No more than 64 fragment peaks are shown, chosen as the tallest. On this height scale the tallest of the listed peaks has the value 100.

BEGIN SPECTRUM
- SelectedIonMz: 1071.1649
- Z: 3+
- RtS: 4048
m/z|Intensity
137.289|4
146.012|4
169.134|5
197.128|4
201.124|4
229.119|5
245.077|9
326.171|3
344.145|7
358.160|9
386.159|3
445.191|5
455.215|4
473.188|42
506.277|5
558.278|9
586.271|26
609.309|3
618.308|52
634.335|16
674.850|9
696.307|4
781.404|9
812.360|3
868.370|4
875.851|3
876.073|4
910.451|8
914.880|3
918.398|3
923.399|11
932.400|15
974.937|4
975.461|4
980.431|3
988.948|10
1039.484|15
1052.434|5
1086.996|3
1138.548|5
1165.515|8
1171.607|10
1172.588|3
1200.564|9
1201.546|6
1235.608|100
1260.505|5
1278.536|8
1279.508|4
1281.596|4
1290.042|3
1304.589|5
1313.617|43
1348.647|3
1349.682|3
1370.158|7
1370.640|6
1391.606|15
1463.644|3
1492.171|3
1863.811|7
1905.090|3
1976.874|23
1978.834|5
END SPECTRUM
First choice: DIDELPEPSNMKDYSEIPVEEFGAAM(ox)LR (confidence 0.90)
Modifications: oxidation on M26
Chemical formula: C139H215N33O50S2
Theoretical neutral mass: 3210.4737 Da
Precursor mass error: -0.3 ppm
Intensity explained: 81%
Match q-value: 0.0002
Source protein: Pre-mRNA-splicing factor cwf28 (cwf28, O43031)
Residues: 175-202
Measured neutral mass: 3210.473 Da
Fragment matches: 169.134 [internal PV-CO]; 197.128 [internal PV]; 201.124 [a2]; 229.119 [b2]; 245.077 [internal DE]; 326.171 [internal PVE]; 344.145 [b3]; 358.160 [internal IDE]; 445.191 [a4]; 455.215 [internal DELP]; 473.188 [b4]; 506.277 [y4]; 558.278 [a5]; 586.271 [b5]; 609.309 [y11-H2O++]; 618.308 [y11++]; 634.335 [y6]; 674.850 [y12++]; 781.404 [y7]; 812.360 [b7]; 910.451 [y8]; 923.399 [b16-H2O++]; 932.400 [b16++]; 980.431 [b17-NH3++]; 988.948 [b17++]; 1039.484 [y9]; 1086.996 [b19++]; 1138.548 [y10]; 1171.607 [y11-CH4SO]; 1200.564 [y21++]; 1235.608 [y11]; 1304.589 [y23-H2O++]; 1313.617 [y23++]; 1370.158 [y24++]; 1492.171 [y26++]; 1863.811 [b16]; 1976.874 [b17]

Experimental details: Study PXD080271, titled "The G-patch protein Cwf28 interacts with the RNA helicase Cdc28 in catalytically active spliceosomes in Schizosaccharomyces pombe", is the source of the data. This one is from Schizosaccharomyces pombe. Sample details: strain: h- cwf28-TAP::KanMX4; genotype: Cwf28 C-terminally TAP-tagged; material: tandem affinity purification eluate from cells; treatment: bait: Cwf28-TAP; medium: YE + 5S, 32 °C; extract: tandem affinity purification, tryptic digest. Digest: trypsin. The fragmentation method was HCD, and the measurements were made on LTQ Orbitrap Elite.